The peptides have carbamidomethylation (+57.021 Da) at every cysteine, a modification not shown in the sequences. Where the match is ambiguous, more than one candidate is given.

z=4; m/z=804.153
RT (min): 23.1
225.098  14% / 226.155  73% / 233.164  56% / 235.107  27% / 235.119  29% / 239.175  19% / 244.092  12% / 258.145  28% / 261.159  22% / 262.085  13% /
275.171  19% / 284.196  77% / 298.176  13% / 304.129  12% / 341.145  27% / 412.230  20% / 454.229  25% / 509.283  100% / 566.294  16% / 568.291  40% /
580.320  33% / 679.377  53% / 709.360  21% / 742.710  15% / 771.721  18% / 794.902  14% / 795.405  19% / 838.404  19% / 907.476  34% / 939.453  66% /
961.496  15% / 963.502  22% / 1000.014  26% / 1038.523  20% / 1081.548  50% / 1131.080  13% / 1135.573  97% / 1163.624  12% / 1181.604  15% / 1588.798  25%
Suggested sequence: GIIFSSSCTVYGQPKPENLPVTEEAPHQK
Assignment confidence: 99%
Other possibilities: n/a
Modifications: only the fixed ones | Matched intensity: 90% | Cleavages seen: 16 of 28 | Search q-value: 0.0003
Assignments:
225.098  14% = none / 226.155  73% = internal-PK / 233.164  56% = internal-IF-CO / 235.107  27% = internal-FS / 235.119  29% = internal-PH / 239.175  19% = none / 244.092  12% = internal-EN / 258.145  28% = y2-NH3 / 261.159  22% = internal-IF / 262.085  13% = internal-CT /
275.171  19% = y2 / 284.196  77% = b3 / 298.176  13% = internal-PVT / 304.129  12% = none / 341.145  27% = internal-PEN / 412.230  20% = y3 / 454.229  25% = internal-PENL / 509.283  100% = y4 / 566.294  16% = internal-PKPEN / 568.291  40% = y10++ /
580.320  33% = y5 / 679.377  53% = internal-PKPENL / 709.360  21% = y6 / 742.710  15% = none / 771.721  18% = none / 794.902  14% = y14++ / 795.405  19% = y14++ M+1 / 838.404  19% = y7 / 907.476  34% = y16++ / 939.453  66% = y8 /
961.496  15% = none / 963.502  22% = none / 1000.014  26% = y18++ / 1038.523  20% = y9 / 1081.548  50% = y19++ / 1131.080  13% = y20++ / 1135.573  97% = y10 / 1163.624  12% = none / 1181.604  15% = y21++ / 1588.798  25% = y14

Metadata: The protease here was trypsin. Spectra were recorded on Q Exactive using HCD fragmentation.